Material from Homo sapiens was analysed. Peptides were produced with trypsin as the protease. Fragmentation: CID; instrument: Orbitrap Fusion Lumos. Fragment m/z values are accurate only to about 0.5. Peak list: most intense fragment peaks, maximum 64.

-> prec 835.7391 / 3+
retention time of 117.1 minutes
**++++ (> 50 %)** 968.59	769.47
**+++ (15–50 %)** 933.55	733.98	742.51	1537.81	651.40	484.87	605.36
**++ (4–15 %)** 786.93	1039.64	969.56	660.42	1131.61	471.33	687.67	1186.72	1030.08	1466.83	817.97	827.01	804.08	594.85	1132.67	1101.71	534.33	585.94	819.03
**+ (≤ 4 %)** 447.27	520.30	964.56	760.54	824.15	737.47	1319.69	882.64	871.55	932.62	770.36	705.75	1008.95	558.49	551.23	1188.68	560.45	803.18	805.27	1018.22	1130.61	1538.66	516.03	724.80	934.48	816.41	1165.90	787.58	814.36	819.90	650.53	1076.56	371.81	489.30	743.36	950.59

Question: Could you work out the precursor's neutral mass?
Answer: The expression (m/z − 1.00728) × 3 evaluates to 2504.195 Da.

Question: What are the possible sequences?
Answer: (+229.16)-SAM(+15.99)DSPVPASMFAPEPSSPGAAR, confident, 99%

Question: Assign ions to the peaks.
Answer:
371.81 → y8++
471.33 → y5
484.87 → y10++
520.30 → y11++
558.49 → y6
651.40 → b11-H2O++
660.42 → b11++
733.98 → b12++
737.47 → b5
742.51 → y8
743.36 → y8 isotope
769.47 → b13++
786.93 → y16++
817.97 → b14++
871.55 → y9
882.64 → b15++
933.55 → b7
934.48 → b7 isotope
950.59 → y10-H2O
968.59 → y10
969.56 → y10 isotope
1018.22 → b18++
1039.64 → y11
1101.71 → b9
1130.61 → b21++
1186.72 → y12
1188.68 → b10
1319.69 → b11
1466.83 → b12
1537.81 → b13
1538.66 → b13 isotope

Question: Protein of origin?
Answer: GTP-binding protein 1 (GTPBP1, O00178), residues 8 to 30.